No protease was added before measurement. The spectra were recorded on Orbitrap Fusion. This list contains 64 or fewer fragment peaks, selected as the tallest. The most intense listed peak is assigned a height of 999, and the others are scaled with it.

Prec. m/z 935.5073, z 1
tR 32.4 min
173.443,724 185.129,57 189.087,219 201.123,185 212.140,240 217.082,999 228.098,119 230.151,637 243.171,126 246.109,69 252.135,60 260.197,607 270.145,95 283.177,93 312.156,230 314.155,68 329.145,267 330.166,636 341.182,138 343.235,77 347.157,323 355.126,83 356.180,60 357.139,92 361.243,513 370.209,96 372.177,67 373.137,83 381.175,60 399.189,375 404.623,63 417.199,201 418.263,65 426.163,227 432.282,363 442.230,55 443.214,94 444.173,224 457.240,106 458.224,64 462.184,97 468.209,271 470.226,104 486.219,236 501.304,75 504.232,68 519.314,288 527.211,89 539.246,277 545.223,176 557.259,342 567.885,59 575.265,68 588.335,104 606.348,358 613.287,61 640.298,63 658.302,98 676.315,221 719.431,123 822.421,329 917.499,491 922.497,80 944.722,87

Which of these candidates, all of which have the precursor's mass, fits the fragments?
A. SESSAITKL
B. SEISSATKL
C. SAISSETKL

SEISSATKL, listed as B.

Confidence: 99%
Fragment matches: y2 (260.197), y3 (361.243), y4 (432.282), y5 (519.314), y6 (606.348), y7 (719.431), b2 (217.082), b3 (330.166), b4 (417.199), b5 (504.232), b6 (575.265), b7 (676.315), y3-H2O (343.235), y5-H2O (501.304), y6-H2O (588.335), b4-H2O (399.189), b5-H2O (486.219), b6-H2O (557.259), b7-H2O (658.302), a2 (189.087), p-H2O (917.499), IS internal (201.123), TK-H2O internal (212.140), SSA-H2O internal (228.098), TK internal (230.151), SSA internal (246.109), SSAT internal (347.157)